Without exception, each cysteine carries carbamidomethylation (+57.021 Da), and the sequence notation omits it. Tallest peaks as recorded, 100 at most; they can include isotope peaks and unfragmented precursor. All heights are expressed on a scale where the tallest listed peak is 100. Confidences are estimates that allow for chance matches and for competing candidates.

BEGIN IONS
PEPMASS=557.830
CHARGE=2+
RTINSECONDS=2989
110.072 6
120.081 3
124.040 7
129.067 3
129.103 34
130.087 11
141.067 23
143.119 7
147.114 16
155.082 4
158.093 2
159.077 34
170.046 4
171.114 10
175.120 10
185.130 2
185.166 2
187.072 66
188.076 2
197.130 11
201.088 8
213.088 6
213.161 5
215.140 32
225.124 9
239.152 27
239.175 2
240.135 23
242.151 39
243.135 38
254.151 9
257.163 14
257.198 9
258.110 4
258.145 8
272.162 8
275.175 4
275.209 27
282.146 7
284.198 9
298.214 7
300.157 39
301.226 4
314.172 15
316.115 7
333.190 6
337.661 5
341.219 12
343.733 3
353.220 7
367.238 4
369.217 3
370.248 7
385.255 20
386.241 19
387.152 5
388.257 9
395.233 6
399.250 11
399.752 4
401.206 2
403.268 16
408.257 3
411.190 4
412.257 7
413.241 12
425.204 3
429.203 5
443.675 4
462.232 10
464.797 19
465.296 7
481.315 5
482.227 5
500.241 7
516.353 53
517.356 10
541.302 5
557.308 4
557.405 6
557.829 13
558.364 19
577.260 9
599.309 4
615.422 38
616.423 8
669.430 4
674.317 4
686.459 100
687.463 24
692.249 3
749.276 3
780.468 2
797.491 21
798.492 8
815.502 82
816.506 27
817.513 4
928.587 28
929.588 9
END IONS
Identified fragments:
147.114 y1 +K
275.209 y2 +K
403.268 y3 +Q
516.353 y4 +L
615.422 y5 +V
686.459 y6 +A
343.733 y6 2+
815.502 y7 +E
408.257 y7 2+
928.587 y8 +I
464.797 y8 2+
187.072 b2 +GE
300.157 b3 +I
429.203 b4 +E
500.241 b5 +A
599.309 b6 +V
129.103 y1-H2O
130.087 y1-NH3
257.198 y2-H2O
385.255 y3-H2O
386.241 y3-NH3
669.430 y6-NH3
797.491 y7-H2O
399.250 y7-H2O 2+
282.146 b3-H2O
411.190 b4-H2O
482.227 b5-H2O
159.077 a2
272.162 a3
401.206 a4
557.829 prec 2+
143.119 int AV-CO
171.114 int AV
185.166 int VL-CO
201.088 int EA
213.161 int VL
215.140 int EI-CO
225.124 int EI-H2O
242.151 int LQ
243.135 int EI
257.163 int QK
284.198 int AVL
314.172 int IEA
341.219 int VLQ
370.248 int LQK
412.257 int AVLQ
413.241 int IEAV
188.076 b2 M+1
399.752 y7-H2O 2+ M+1
465.296 y8 2+ M+1
517.356 y4 M+1
616.423 y5 M+1
687.463 y6 M+1
798.492 y7-H2O M+1
816.506 y7 M+1
817.513 y7 M+2
929.588 y8 M+1
Candidate: GEIEAVLQKK
Probability correct: 99%
Other possibilities: none found
Matched intensity: 78%
Organism: Homo sapiens

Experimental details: Taxon: Homo sapiens. Ions fragmented via HCD.